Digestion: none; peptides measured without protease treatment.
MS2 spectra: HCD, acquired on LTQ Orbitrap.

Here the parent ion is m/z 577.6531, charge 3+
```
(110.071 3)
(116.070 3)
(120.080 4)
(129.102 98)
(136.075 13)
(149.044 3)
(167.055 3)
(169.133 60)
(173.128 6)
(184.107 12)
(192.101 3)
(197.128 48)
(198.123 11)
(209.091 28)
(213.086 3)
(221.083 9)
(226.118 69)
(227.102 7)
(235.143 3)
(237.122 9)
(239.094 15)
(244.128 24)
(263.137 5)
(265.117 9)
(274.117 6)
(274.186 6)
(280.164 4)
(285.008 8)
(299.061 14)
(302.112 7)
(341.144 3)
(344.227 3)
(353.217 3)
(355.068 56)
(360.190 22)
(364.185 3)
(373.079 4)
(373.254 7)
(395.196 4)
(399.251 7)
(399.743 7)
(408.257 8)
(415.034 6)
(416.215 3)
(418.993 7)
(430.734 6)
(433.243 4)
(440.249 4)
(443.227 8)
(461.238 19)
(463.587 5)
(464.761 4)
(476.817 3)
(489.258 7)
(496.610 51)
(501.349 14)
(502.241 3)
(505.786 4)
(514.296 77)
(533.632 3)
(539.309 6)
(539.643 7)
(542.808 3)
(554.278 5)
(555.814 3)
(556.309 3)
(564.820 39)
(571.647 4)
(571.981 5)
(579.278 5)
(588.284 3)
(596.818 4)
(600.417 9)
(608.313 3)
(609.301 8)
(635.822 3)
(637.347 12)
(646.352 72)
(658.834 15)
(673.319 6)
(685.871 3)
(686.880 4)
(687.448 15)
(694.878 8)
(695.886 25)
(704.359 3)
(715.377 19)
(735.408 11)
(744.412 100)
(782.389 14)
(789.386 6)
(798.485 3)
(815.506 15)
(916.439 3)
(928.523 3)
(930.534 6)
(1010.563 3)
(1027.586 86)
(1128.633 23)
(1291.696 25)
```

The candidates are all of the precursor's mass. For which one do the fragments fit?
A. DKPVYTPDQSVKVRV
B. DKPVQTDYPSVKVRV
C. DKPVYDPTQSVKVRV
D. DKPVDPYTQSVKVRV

Which one? A, DKPVYTPDQSVKVRV.

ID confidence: 99%
Peaks accounted for:
136.075	immonium Y
169.133	internal PV-CO
197.128	internal PV
213.086	internal PD
226.118	b2-H2O
227.102	b2-NH3
235.143	internal VY-CO
237.122	internal YT-CO
244.128	b2
263.137	internal VY
265.117	internal YT
274.186	y2
341.144	internal PDQ
344.227	y6++
360.190	internal PVY
364.185	internal VYT
373.254	y3
399.251	y7-H2O++
399.743	y7-NH3++
408.257	y7++
440.249	b4
461.238	internal PVYT
496.610	y13+++
501.349	y4
505.786	y9-NH3++
514.296	y9++
539.309	y14+++
539.643	y14+++ M+1
555.814	y10-H2O++
556.309	y10-NH3++
564.820	y10++
571.647	precursor-H2O+++
571.981	precursor-NH3+++
600.417	y5
637.347	y11-H2O++
646.352	y11++
673.319	internal PVYTPD
686.880	y12-H2O++
687.448	y6
695.886	y12++
704.359	b6
735.408	y13-H2O++
744.412	y13++
798.485	y7-NH3
815.506	y7
916.439	b8
930.534	y8
1010.563	y9-NH3
1027.586	y9
1128.633	y10
1291.696	y11